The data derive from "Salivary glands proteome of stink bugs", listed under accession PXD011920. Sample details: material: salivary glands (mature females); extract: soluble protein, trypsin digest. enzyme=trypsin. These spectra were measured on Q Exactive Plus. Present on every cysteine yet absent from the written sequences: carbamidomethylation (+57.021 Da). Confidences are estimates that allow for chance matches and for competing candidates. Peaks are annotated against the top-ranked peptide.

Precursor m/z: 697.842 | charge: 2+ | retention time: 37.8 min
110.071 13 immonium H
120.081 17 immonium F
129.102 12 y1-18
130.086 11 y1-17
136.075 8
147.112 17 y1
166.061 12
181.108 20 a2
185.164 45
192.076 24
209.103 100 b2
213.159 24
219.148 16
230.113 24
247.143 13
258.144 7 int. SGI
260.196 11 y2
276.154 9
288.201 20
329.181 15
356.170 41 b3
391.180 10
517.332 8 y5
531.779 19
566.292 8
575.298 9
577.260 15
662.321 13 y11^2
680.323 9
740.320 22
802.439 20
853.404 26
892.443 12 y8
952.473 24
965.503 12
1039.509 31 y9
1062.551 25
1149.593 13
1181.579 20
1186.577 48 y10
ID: AHFFMDESGILK [tentative, 60%]; alternatively AHFFMDESGLLK [tentative, 40%]
Probably co-isolated: IVTQVIYWDEK (2+, m/z 697.37): b2 213.159, y2 276.154, y3 391.180, y4 577.260, y5 740.320, y6 853.404, y7 952.473, y9 1181.579